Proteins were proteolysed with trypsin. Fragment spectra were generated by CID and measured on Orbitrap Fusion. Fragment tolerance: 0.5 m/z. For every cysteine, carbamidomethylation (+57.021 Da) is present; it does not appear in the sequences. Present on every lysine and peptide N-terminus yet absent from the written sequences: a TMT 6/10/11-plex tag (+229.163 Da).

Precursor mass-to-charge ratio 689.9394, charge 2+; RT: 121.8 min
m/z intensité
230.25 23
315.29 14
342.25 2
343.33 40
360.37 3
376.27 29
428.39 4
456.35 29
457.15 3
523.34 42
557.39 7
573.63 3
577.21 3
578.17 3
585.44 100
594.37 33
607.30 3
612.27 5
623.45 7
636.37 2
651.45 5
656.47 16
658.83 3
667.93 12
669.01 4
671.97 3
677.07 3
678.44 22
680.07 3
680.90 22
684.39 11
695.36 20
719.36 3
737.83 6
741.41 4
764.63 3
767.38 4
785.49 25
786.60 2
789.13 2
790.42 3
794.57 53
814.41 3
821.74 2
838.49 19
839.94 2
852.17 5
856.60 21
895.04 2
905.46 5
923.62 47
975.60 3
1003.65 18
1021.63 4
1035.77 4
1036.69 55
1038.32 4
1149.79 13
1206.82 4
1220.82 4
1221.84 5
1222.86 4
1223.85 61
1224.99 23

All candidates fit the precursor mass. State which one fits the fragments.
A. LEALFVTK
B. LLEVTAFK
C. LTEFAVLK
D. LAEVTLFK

B - LLEVTAFK.

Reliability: firm, 99%
Ions assigned: 315.29 = a1, 343.33 = b1, 376.27 = y1, 428.39 = a2, 456.35 = b2, 457.15 = b2 M+1, 523.34 = y2, 557.39 = a3, 585.44 = b3, 594.37 = y3, 656.47 = a4, 678.44 = y4-NH3, 680.90 = precursor-H2O(2+), 684.39 = b4, 695.36 = y4, 785.49 = b5, 786.60 = b5 M+1, 794.57 = y5, 838.49 = b6-H2O, 856.60 = b6, 905.46 = y6-H2O, 923.62 = y6, 975.60 = a7, 1003.65 = b7, 1036.69 = y7